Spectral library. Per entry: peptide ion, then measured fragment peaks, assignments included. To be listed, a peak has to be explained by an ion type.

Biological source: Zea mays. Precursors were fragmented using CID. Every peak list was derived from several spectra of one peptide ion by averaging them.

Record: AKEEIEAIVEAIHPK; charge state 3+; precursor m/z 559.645
[244.162, 7] y2
[381.218, 10] y3
[443.208, 5] internal EIEA
[451.224, 14] internal EAIH
[458.218, 12] b4
[494.301, 13] y4
[565.337, 36] y5
[571.301, 15] b5
[676.365, 15] y6-H2O
[682.330, 8] b6-H2O
[694.378, 100] y6
[700.341, 29] b6
[743.383, 12] a7
[753.367, 11] b7-H2O
[771.377, 92] b7
[793.444, 80] y7
[856.470, 10] a8
[866.449, 4] b8-H2O
[884.460, 46] b8
[906.526, 14] y8
[977.569, 9] y9
[983.531, 7] b9
Posterior probability: 0.99

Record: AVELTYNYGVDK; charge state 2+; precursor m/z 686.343
[229.111, 3] internal VE
[262.139, 10] y2
[300.151, 47] b3
[361.201, 4] y3
[413.234, 11] b4
[418.220, 31] y4
[435.181, 7] internal YGVD
[480.220, 11] y8++
[492.241, 3] internal LTYN
[496.266, 7] b5-H2O
[498.191, 2] internal YNYG
[514.282, 18] b5
[536.758, 3] y9++
[581.284, 39] y5
[650.815, 2] y11++
[659.331, 4] b6-H2O
[677.335, 13] b6
[695.325, 57] y6
[841.367, 5] y7-NH3
[858.385, 80] y7
[959.435, 100] y8
[1072.516, 47] y9
[1183.534, 6] y10-H2O
[1201.561, 39] y10
Posterior probability: 0.99

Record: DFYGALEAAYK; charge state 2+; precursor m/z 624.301
[235.103, 23] a2
[263.098, 9] b2
[310.170, 5] y2
[381.207, 6] y3
[426.159, 5] b3
[452.243, 10] y4
[483.180, 6] b4
[493.245, 8] y9++
[554.216, 5] b5
[581.285, 18] y5
[694.367, 32] y6
[765.404, 26] y7
[822.424, 100] y8
[985.486, 55] y9
Posterior probability: 0.99

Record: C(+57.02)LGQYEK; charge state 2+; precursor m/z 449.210
[246.125, 18] a2
[276.146, 7] y2
[439.210, 29] y3
[459.195, 10] b4
[478.190, 6] internal GQYE
[605.237, 10] b5-NH3
[607.264, 8] y5-NH3
[624.291, 100] y5
[737.376, 30] y6
Posterior probability: 0.99

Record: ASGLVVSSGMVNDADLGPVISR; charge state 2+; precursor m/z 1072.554
[262.146, 18] y2
[301.181, 15] a4
[329.175, 32] b4
[375.229, 24] y3
[400.249, 26] a5
[428.243, 69] b5
[499.316, 27] a6
[509.302, 15] b6-H2O
[527.312, 85] b6
[571.349, 34] y5
[596.332, 19] b7-H2O
[614.342, 36] b7
[628.369, 100] y6
[683.364, 28] b8-H2O
[701.373, 30] b8
[740.383, 13] b9-H2O
[741.453, 37] y7
[758.392, 23] b9
[856.477, 25] y8
[858.922, 14] y17++
[859.421, 20] y17++ isotope
[889.433, 39] b10
[908.453, 17] y18++
[927.514, 22] y9
[988.499, 44] b11
[1042.540, 28] y10
[1063.535, 25] prec-H2O++
[1064.032, 37] prec-NH3++
[1156.580, 55] y11
[1255.649, 25] y12
[1530.739, 11] y15
[1617.770, 14] y16
Posterior probability: 0.99

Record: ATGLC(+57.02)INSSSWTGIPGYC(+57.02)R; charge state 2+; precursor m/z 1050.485
[503.220, 6] b5
[555.226, 4] y4
[588.310, 3] a6
[616.303, 7] b6
[652.278, 100] y5
[730.348, 5] b7
[765.361, 4] y6
[817.378, 5] b8
[822.380, 14] y7
[879.379, 2] y15++
[904.407, 3] b9
[923.429, 9] y8
[991.434, 3] b10
[1041.465, 5] prec-H2O++
[1041.971, 7] prec-H2O++ isotope
[1109.508, 4] y9
[1196.539, 4] y10
[1448.665, 8] b14
Posterior probability: 0.99